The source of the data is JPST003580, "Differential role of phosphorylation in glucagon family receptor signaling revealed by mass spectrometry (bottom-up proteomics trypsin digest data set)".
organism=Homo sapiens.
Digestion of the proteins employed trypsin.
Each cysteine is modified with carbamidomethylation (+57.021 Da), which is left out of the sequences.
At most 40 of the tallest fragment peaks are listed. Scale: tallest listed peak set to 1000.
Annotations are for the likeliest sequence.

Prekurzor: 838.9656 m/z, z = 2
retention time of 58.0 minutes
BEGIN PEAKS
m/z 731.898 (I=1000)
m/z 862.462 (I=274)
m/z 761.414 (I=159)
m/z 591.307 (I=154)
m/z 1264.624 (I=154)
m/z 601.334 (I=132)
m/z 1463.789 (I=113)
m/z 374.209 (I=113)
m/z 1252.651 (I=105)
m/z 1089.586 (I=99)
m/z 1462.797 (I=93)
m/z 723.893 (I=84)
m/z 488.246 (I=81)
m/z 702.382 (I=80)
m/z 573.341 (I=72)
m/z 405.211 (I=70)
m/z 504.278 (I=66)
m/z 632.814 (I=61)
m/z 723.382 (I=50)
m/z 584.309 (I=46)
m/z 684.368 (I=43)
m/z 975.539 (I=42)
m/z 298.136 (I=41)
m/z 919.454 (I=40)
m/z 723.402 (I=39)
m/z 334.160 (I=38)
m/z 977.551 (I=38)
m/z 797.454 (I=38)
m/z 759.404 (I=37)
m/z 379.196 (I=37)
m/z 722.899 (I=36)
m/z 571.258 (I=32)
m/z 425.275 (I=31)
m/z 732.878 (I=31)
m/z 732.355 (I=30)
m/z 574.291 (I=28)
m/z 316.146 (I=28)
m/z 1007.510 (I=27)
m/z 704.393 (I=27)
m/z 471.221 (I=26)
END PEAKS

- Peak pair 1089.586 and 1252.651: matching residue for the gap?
  With a residue mass of 163.063, tyrosine (Y) matches the gap of 163.065.

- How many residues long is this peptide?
  Length: 16 residues.

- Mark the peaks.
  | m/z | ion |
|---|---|
| 405.21 | y4 |
| 504.28 | y5 |
| 591.31 | y6 |
| 704.39 | y7 |
| 761.41 | y8 |
| 862.46 | y9 |
| 975.54 | y10 |
| 1089.59 | y11 |
| 1252.65 | y12 |
| 1462.80 | y14 |
| 731.90 | y14^2 |
| 425.28 | b4 |
| 702.38 | b6 |
| 722.90 | y14-H2O^2 |
| 723.38 | y14-NH3^2 |
| 684.37 | b6-H2O |
| 797.45 | b7-H2O |
| 374.21 | int. PLY |
| 488.25 | int. PLYN |
| 601.33 | int. PLYNL |
| 723.40 | y14-H2O^2 iso1 |
| 1463.79 | y14 iso1 |

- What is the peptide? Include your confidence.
  - TIPLYNLTGLSVSNGK | 0.99

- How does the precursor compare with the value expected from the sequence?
  The theoretical value, m/z 838.9645, yields a relative error of +1.3 ppm.

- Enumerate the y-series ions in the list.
  y4, y5, y6, y7, y8, y9, y10, y11, y12 and y14.